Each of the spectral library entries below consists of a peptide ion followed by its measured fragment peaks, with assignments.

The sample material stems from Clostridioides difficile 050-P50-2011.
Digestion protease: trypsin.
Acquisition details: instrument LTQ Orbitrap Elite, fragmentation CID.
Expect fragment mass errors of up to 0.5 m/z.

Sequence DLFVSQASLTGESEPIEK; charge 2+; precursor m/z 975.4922
    376.27[12] b3
    486.31[85] y4
    487.27[25] y4 isotope
    615.37[17] y5
    672.04[12]
    702.49[41] y6
    744.49[23] b7-17
    750.25[15]
    761.39[28] b7
    762.51[16] b7 isotope
    830.67[14] b8-18
    831.43[22] y7 or b8-17
    838.55[13]
    844.50[14]
    847.84[12]
    848.56[17] b8
    852.84[17]
    862.23[22]
    888.42[100] y8
    889.59[27] y8 isotope
    890.46[13]
    906.41[12]
    909.15[16]
    920.14[15]
    921.83[13]
    931.19[13]
    937.68[18]
    940.58[13]
    943.65[49] b9-18
    944.81[24] b9-18 isotope
    945.60[13]
    948.12[13]
    949.68[17]
    951.95[12]
    954.79[20]
    957.27[30]
    958.45[35]
    961.58[17] b9
    989.55[54] y9
    990.52[28] y9 isotope
    1044.71[14] b10-18
    1046.02[13]
    1062.62[41] b10
    1063.64[18] b10 isotope
    1084.64[13] y10-18
    1092.32[11]
    1102.53[37] y10
    1103.35[13] y10 isotope
    1189.69[93] y11
    1190.65[14] y11 isotope
    1230.79[12] b12-18
    1248.87[33] b12
    1249.88[13] b12 isotope
    1260.74[35] y12
    1261.67[19] y12 isotope
    1335.80[12] b13
    1388.79[14] y13
    1446.81[30] b14-18
    1447.76[22]
    1464.84[22] b14
    1465.80[19] b14 isotope
    1475.86[33] y14
    1804.05[20] b17
    1804.80[13]
How sure: 0.99

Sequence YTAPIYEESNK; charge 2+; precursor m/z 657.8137
    192.08[3]
    230.10[8]
    237.10[3]
    247.10[21] b2-18
    265.17[9] b2
    313.20[3]
    318.13[23] b3-18
    319.15[3]
    336.20[3] b3
    413.46[3]
    472.43[3]
    490.32[31] y8^2
    519.44[3]
    526.00[64] y9^2
    528.33[4] b5-18
    541.67[3]
    543.52[3]
    544.37[8]
    546.41[5] b5
    547.45[3]
    565.06[6]
    581.80[4]
    595.06[3]
    598.35[3]
    601.82[5]
    606.37[11] y5
    607.43[3] y5 isotope
    615.32[3]
    616.47[4]
    618.69[5]
    622.44[4]
    624.73[5]
    625.54[9]
    626.51[3]
    631.35[3]
    634.17[3]
    636.02[5]
    637.33[4]
    639.32[12]
    640.25[17]
    641.45[4]
    643.75[3]
    645.32[4]
    646.52[5]
    648.78[35] parent-18^2
    649.47[6]
    691.42[3] b6-18
    709.41[3] b6
    765.34[2]
    769.46[16] y6
    770.43[4] y6 isotope
    838.54[3] b7
    882.50[5] y7
    889.88[3]
    900.85[3]
    902.58[4]
    967.59[3] b8
    979.52[100] y8
    980.59[42] y8 isotope
    1029.54[3]
    1050.66[51] y9
    1051.61[18] y9 isotope
    1052.71[3]
    1151.71[5]
How sure: 0.99

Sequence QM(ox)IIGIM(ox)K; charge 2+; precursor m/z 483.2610
    259.04[3] b2-17
    276.08[1]
    294.12[3] y2
    344.12[4]
    372.11[15] b3-17
    373.19[2] b3-17 isotope
    423.45[1]
    442.52[8]
    451.39[5]
    452.41[1]
    456.33[1]
    457.24[6]
    458.27[1]
    464.27[29] y4
    465.30[7] y4 isotope
    466.25[2]
    470.91[1]
    474.38[100] parent-18^2
    475.25[1]
    542.38[1]
    572.51[1]
    576.68[1]
    577.37[6] y5
    578.36[2] y5 isotope
    602.12[1]
    655.38[1]
    690.43[4] y6
    691.44[1] y6 isotope
    703.41[1]
    753.43[3]
How sure: 0.98

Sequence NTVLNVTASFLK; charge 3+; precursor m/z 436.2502
    216.06[8] b2
    270.86[4]
    283.37[8] y5^2
    292.21[7]
    298.79[5]
    307.35[9]
    309.27[9]
    315.29[10] b3
    321.30[9] b6^2
    323.07[6]
    333.79[31] y6^2
    340.31[6]
    349.12[6]
    351.96[5]
    354.00[4]
    357.81[5]
    362.63[16]
    363.29[17]
    365.22[5]
    372.01[66] b7^2
    373.26[7]
    376.30[10]
    383.42[12] y7^2
    390.11[4]
    391.05[9]
    392.38[7]
    393.31[10]
    398.28[20]
    400.39[6]
    401.28[8]
    406.14[5]
    407.43[10] y3 or b8^2
    408.21[7]
    409.31[11]
    412.98[5]
    415.43[5]
    418.22[84]
    419.15[42]
    420.27[11]
    424.39[100]
    425.08[5]
    427.03[11]
    427.88[10]
    429.65[9]
    487.96[7]
    494.41[25] y4
    496.86[10] y9^2
    528.46[4]
    530.84[5]
    537.65[24]
    542.28[34] b5
    543.23[5] b5 isotope
    546.62[24] y10^2
    560.36[4]
    561.31[5]
    565.42[68] y5
    566.42[15] y5 isotope
    572.04[5]
    623.42[8]
    624.49[6]
    641.26[16] b6
    642.56[8]
    666.44[52] y6
    667.48[10] y6 isotope
How sure: 0.99

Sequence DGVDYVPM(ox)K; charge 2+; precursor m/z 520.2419
    173.00[3] b2
    226.14[2]
    227.02[3]
    244.13[10] a3
    272.03[17] b3
    279.11[2]
    281.02[3]
    282.08[5]
    369.15[4] b4-18
    373.21[3] y3-18
    387.16[14] b4
    389.31[2]
    391.17[58] y3
    392.19[8] y3 isotope
    423.30[2]
    424.97[2]
    434.39[16] y7^2
    443.97[2]
    448.16[5]
    449.20[5]
    450.51[2]
    460.30[3]
    467.95[3]
    475.23[2]
    479.19[4]
    481.04[2]
    481.98[2]
    483.06[2]
    484.89[3]
    487.59[4]
    488.44[9]
    489.59[3]
    490.33[22] y4
    491.35[6] y4 isotope
    492.32[4]
    494.09[3]
    497.08[2]
    498.42[7]
    502.15[15]
    503.23[12]
    504.20[8]
    505.33[6]
    506.60[3]
    507.60[5]
    508.58[9]
    509.29[5]
    511.09[39] parent-18^2
    511.80[12]
    532.13[5] b5-18
    534.52[2]
    549.56[4]
    550.31[12] b5
    603.11[2]
    621.24[3] a6
    623.34[3]
    631.27[8] b6-18
    649.21[40] b6
    650.26[11] b6 isotope
    653.34[26] y5
    654.29[10] y5 isotope
    687.44[2]
    768.33[100] y6
    769.45[31] y6 isotope
    893.46[3] b8
How sure: 0.99